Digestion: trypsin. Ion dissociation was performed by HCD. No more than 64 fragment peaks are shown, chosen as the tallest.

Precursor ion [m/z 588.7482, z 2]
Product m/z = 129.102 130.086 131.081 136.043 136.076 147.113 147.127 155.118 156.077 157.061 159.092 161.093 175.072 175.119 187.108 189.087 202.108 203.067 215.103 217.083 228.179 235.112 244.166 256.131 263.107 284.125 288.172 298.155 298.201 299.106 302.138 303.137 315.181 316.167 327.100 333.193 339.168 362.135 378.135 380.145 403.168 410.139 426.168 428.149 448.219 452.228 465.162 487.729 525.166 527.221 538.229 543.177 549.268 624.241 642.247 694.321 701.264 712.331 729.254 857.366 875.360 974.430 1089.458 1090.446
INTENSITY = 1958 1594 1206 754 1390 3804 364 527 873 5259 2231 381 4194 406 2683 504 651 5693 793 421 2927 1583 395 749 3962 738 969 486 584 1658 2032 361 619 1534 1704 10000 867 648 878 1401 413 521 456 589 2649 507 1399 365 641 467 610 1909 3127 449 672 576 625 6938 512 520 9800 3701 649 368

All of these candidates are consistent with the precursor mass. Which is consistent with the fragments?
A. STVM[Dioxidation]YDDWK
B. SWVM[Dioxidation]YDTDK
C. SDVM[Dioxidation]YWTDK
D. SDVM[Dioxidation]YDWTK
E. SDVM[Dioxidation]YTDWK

E.

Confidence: 0.90
Labelled peaks:
147.113: y1
333.193: y2
448.219: y3
549.268: y4
712.331: y5
875.360: y6
974.430: y7
1089.458: y8
203.067: b2
302.138: b3
465.162: b4
129.102: y1-H2O
130.086: y1-NH3
315.181: y2-H2O
316.167: y2-NH3
694.321: y5-H2O
284.125: b3-H2O
175.072: a2
187.108: DV-CO internal
189.087: TD-CO internal
215.103: DV internal
217.083: TD internal
235.112: VM[Dioxidation]-CO internal
263.107: VM[Dioxidation] internal
299.106: M[Dioxidation]Y-CO internal
327.100: M[Dioxidation]Y internal
362.135: YTD-H2O internal
378.135: DVM[Dioxidation] internal
380.145: YTD internal
410.139: M[Dioxidation]YT-H2O internal
426.168: VM[Dioxidation]Y internal
428.149: M[Dioxidation]YT internal
527.221: VM[Dioxidation]YT internal
543.177: M[Dioxidation]YTD internal
136.076: imm(Y)
159.092: imm(W)